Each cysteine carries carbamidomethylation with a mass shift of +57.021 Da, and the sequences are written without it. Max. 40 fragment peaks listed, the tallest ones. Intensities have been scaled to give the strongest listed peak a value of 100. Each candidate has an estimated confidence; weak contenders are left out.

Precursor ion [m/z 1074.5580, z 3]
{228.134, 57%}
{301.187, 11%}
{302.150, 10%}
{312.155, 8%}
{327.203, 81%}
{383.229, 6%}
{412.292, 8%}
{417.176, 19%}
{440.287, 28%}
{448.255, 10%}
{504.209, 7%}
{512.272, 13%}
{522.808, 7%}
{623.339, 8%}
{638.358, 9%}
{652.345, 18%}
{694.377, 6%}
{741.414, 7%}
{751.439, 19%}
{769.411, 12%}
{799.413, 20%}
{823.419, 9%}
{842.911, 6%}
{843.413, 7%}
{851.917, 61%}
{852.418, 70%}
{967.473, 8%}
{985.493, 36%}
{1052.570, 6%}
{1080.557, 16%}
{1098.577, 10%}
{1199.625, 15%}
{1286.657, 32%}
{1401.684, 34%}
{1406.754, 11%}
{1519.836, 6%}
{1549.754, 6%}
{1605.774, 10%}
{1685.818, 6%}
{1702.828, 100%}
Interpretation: VQVIPDVPTIAESGLPGFN(deam)STIWFGFFGPK
How sure: 0.99
Could also be: -
Modified residues: deamidation on N19
Formula: C155H225N33O42
Monoisotopic mass: 3220.6485 Da
Matched intensity: 89%
Bonds covered: 16 of 29
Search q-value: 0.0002
Source protein: Probable extra-cytoplasmic solute receptor (H16_A0563, Q0KE59)
Measured neutral mass: 3220.652 Da
Residues whose order the peaks leave open: V1-Q2, P5-V7, P8-G14, G17-F18, G25-F26, G28-K30
What each peak is: 301.187 y3, 448.255 y4, 652.345 y6, 799.413 y7, 985.493 y8, 1098.577 y9, 1199.625 y10, 1286.657 y11, 1401.684 y12, 1605.774 y14, 1702.828 y15, 851.917 y15++, 228.134 b2, 327.203 b3, 440.287 b4, 751.439 b7, 1406.754 b14, 1519.836 b15, 842.911 y15-H2O++, 412.292 a4, 302.150 PGF internal, 312.155 PDV internal, 383.229 PTIA internal, 417.176 PGFN(deam) internal, 504.209 PGFN(deam)S internal, 512.272 PTIAE internal, 623.339 PDVPTI internal, 843.413 y15-H2O++ isotope, 852.418 y15++ isotope

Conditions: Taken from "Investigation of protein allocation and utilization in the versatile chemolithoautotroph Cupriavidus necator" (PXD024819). Sample: Cupriavidus necator H16. Conditions of this sample: strain: H16 (DSM 428); genome: GCA_000009285.2; material: whole cells; setting: chemostat steady state; medium: minimal medium, ammonium limitation (fructose carbon source); dilution rate: 0.25 per hour. The proteins had been digested by trypsin. Fragmentation: HCD; instrument: Q Exactive HF.